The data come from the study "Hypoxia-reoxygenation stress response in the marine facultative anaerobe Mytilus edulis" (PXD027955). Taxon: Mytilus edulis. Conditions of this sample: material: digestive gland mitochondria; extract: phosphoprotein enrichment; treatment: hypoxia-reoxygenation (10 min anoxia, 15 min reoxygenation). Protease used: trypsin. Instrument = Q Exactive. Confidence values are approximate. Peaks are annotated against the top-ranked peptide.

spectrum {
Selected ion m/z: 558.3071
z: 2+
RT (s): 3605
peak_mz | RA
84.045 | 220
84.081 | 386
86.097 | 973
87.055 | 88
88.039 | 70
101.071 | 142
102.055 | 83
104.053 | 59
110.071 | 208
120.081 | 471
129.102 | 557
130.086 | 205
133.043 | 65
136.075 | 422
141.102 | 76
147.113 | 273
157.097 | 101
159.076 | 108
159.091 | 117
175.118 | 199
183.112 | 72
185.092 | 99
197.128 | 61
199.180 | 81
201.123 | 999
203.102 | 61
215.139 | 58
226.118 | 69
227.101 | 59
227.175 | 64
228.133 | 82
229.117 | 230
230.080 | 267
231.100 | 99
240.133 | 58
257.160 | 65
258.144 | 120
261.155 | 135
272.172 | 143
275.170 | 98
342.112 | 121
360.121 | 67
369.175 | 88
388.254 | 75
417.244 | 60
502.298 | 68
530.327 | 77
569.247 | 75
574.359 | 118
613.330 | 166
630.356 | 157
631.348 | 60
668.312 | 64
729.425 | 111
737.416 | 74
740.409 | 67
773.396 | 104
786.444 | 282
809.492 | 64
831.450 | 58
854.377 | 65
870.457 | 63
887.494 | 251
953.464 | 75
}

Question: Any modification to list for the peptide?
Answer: No, none to report.

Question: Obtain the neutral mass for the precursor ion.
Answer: From (m/z − 1.00728) × 2 we get 1114.600 Da.

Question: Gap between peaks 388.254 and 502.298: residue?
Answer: For a gap of 114.044, the match is asparagine (N), with residue mass 114.043.

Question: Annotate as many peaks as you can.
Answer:
147.113 → y1 +K
275.170 → y2 +Q
388.254 → y3 +L
502.298 → y4 +N
630.356 → y5 +Q
729.425 → y6 +V
786.444 → y7 +G
887.494 → y8 +T
229.117 → b2 +DL
129.102 → y1-H2O
130.086 → y1-NH3
257.160 → y2-H2O
258.144 → y2-NH3
613.330 → y5-NH3
870.457 → y8-NH3
369.175 → b4-H2O
88.039 → a1
201.123 → a2
157.097 → int. GV
159.076 → int. TG
197.128 → int. LT-H2O
215.139 → int. LT
228.133 → int. VQ
84.045 → Imm-Q-NH3
84.081 → Imm-K-NH3
86.097 → Imm-L/I
87.055 → Imm-N
101.071 → Imm-Q

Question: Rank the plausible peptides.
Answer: DLTGVQNLQK, firm, 99%

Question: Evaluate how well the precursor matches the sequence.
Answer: Calculated m/z 558.3064 implies an error of +1.3 ppm.

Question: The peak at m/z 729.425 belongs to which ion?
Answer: That peak, m/z 729.425, is y6: the last 6 residues (VQNLQK), charge 1+.